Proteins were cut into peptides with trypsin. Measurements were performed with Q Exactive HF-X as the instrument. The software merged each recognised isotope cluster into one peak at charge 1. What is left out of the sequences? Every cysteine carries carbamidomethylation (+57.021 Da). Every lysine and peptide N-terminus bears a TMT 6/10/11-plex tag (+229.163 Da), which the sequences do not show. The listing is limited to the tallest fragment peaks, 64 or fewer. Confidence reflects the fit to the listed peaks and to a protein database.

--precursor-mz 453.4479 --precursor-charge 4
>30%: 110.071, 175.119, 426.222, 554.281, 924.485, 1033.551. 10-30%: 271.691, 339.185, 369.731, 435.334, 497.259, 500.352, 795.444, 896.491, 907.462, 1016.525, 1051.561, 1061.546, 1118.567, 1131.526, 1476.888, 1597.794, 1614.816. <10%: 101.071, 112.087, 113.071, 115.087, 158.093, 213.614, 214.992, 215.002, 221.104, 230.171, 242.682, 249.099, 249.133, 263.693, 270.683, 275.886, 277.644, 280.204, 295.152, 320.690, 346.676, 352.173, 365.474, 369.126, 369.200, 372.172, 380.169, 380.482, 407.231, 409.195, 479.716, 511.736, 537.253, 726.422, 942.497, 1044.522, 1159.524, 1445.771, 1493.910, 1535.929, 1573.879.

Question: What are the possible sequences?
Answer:
- RRDS[Phospho]S[Phospho]EHGAGGHR, 99%

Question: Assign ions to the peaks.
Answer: imm H at 110.071; imm R-NH3 at 112.087; y1-NH3+ at 158.093; y1+ at 175.119; y4++ at 213.614; intact tag at 230.171; y5++ at 249.133; b2++ at 271.691; y6++ at 277.644; y2-NH3+ at 295.152; b3-NH3++ at 320.690; y3-NH3+ at 352.173; y3+ at 369.200; y4-NH3+ at 409.195; y4+ at 426.222; y5+ at 497.259; b6-H3PO4++ at 511.736; y6-NH3+ at 537.253; y6+ at 554.281; b4-H3PO4+ at 726.422; b7-H3PO4+ at 1159.524

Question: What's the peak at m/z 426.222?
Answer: m/z 426.222 = y4+; the last 4 residues (GGHR), charge 1+.

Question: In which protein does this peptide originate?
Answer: Segment polarity protein dishevelled homolog DVL-2 (DVL2, O14641), residues 166 to 178.

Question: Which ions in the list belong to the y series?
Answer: y1, y3, y4, y5 and y6.